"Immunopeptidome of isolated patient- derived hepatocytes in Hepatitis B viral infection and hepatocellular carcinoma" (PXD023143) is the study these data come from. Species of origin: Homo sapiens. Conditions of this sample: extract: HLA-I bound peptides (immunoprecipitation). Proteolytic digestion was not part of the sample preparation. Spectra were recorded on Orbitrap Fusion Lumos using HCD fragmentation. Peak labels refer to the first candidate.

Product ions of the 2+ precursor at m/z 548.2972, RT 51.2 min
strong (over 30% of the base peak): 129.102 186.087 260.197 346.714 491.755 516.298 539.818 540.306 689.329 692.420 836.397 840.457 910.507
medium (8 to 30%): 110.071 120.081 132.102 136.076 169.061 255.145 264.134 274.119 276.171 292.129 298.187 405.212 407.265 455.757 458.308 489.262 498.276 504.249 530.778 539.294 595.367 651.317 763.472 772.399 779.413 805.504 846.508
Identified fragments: 132.102 y(1) +I | 260.197 y(2) +K | 407.265 y(3) +F | 763.472 y(6) +DKI | 910.507 y(7) +M[+15.9949] | 455.757 y(7)++ | 186.087 b(2) +GQ | 689.329 b(6) | 836.397 b(7) +F | 846.508 y(7)-CH4SO | 169.061 b(2)-NH3 | 772.399 b(7)-CH4SO | 516.298 precursor-CH4SO++ | 539.294 precursor-H2O++ | 504.249 internal M[+15.9949]DKI | 120.081 imm. F
Best match: GQM[+15.9949]DKIFKI, 0.99
Mods: oxidation on M3; Theoretical neutral mass: 1094.5794 Da; Share of listed intensity explained: 39%; Bond coverage: 5 of 8; Protein match: Telomerase protein component 1 (TEP1, Q99973); Residues: 857-865; Taxon: Homo sapiens; Neutral mass: 1094.580 Da; Residues the ladder does not order: G1-Q2, D4-I6
Another precursor seems to contribute: QYLPHVARL [z=2] - 292.129 b(2) | 405.212 b(3) | 458.308 y(4) | 595.367 y(5) | 692.420 y(6) | 805.504 y(7)